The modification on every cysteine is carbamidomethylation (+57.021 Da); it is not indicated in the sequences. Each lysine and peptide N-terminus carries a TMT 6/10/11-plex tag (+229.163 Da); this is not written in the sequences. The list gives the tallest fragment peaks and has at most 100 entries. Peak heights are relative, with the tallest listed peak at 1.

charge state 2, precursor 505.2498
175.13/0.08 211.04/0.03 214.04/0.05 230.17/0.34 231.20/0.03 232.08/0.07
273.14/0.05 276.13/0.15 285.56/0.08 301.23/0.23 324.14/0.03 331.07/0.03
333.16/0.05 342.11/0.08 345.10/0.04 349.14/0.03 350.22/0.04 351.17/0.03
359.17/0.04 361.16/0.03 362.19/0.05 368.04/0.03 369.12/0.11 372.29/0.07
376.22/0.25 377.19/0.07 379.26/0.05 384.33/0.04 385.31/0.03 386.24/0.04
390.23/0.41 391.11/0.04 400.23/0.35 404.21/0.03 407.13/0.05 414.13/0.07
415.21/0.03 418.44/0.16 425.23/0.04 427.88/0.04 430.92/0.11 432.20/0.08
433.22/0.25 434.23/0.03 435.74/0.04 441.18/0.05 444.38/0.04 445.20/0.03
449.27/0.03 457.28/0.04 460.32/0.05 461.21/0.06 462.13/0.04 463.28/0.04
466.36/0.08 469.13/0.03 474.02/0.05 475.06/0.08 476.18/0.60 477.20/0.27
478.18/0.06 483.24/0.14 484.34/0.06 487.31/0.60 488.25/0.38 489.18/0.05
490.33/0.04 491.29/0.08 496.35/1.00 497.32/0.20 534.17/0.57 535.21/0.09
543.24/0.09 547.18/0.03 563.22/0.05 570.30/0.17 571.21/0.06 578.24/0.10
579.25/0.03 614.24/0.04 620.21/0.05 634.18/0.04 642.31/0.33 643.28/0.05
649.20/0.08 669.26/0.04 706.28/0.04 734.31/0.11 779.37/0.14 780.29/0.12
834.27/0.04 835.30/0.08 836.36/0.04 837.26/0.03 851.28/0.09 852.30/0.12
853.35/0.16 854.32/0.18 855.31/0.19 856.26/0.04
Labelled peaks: {"175.13": "y_1+ +R", "276.13": "y_2+ +T", "390.23": "y_3+ +N", "534.17": "y_5+ +SG", "649.20": "y_6+ +D", "361.16": "b_1+ +M", "476.18": "b_2+ +D", "563.22": "b_3+ +S", "620.21": "b_4+ +G", "734.31": "b_5+ +N", "835.30": "b_6+ +T", "333.16": "a_1+", "496.35": "p-H2O++", "391.11": "y_3+ isotope", "836.36": "b_6+ isotope"}
Peptide candidates:
1. MDSGNTR (0.90)
Modifications: only the fixed ones | Formula: C36[13C]4H69N12[15N]O15S | Intensity explained: 30% | Bonds covered: 6 of 6 | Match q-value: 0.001 | Order not shown by the fragments: none

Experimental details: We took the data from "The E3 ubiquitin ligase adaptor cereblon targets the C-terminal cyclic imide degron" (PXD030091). Species in the dataset: Homo sapiens and Bos taurus. Experimental condition: strain: MM.1S; material: cells. The protease used was trypsin. Spectra were recorded on Orbitrap Fusion Lumos using CID fragmentation. Low-resolution MS/MS; allow 0.5 m/z on fragment masses.